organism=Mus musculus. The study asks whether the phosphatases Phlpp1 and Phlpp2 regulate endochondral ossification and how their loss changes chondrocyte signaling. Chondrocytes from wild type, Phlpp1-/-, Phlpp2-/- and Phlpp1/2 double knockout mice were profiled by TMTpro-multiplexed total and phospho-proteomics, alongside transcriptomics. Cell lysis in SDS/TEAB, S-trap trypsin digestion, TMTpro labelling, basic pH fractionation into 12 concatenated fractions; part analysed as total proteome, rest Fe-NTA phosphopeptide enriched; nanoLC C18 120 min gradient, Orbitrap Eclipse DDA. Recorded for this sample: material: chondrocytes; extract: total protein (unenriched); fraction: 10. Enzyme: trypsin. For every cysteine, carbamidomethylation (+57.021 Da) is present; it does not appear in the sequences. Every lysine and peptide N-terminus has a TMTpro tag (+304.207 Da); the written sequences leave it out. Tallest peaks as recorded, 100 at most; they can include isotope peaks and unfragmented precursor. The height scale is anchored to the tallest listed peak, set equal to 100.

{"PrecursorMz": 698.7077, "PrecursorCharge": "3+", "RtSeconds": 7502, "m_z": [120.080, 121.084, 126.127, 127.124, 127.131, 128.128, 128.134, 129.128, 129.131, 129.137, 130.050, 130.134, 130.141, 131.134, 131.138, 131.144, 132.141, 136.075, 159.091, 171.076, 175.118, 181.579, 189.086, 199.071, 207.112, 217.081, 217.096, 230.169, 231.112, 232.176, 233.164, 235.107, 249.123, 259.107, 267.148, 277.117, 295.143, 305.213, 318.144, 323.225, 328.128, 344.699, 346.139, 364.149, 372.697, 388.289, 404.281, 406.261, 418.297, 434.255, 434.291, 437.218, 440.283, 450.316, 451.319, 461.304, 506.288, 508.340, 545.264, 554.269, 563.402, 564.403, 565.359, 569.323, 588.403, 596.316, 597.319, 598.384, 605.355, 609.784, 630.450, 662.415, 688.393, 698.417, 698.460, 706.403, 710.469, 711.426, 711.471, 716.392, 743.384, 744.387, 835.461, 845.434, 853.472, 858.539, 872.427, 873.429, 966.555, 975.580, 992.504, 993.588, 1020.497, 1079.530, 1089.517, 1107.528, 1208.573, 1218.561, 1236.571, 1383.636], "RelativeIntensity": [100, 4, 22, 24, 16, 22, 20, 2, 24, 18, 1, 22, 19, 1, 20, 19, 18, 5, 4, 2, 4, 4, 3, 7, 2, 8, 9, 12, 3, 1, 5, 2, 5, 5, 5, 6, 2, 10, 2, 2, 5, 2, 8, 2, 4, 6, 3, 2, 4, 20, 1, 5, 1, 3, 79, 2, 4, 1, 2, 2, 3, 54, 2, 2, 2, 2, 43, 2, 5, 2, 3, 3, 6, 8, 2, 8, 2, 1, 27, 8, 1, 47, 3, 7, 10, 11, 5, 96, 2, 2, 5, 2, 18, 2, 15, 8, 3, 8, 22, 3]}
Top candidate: EYFEFSEFFLK
Conf.: confident
Other candidates: none found
PTMs: only the fixed ones
Elemental formula: C91[13C]14H146N14[15N]4O26
Theoretical neutral mass: 2093.1007 Da
Mass error: +0.3 ppm
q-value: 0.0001
Neutral mass: 2093.101 Da
What each peak is:
  451.319 y1
  564.403 y2
  711.471 y3
  858.539 y4
  434.255 b1
  597.319 b2
  744.387 b3
  873.429 b4
  1020.497 b5
  1107.528 b6
  1236.571 b7
  1383.636 b8
  434.291 y1-NH3
  1089.517 b6-H2O
  1218.561 b7-H2O
  406.261 a1
  569.323 a2
  716.392 a3
  845.434 a4
  992.504 a5
  1079.530 a6
  1208.573 a7
  189.086 SE-CO internal
  199.071 SE-H2O internal
  207.112 FS-CO internal
  217.081 SE internal
  217.096 FS-H2O internal
  235.107 FS internal
  249.123 FE-CO internal
  259.107 FE-H2O internal
  267.148 FF-CO internal
  277.117 FE internal
  295.143 FF internal
  346.139 EFS-H2O internal
  364.149 EFS internal
  120.080 immonium F
  136.075 immonium Y
  305.213 intact tag
  126.127 reporter ion
  127.124 reporter ion
  127.131 reporter ion
  128.128 reporter ion
  128.134 reporter ion
  129.128 reporter ion
  129.131 reporter ion
  129.137 reporter ion
  130.134 reporter ion
  130.141 reporter ion
  131.134 reporter ion
  131.138 reporter ion
  131.144 reporter ion
  132.141 reporter ion
  121.084 immonium F iso1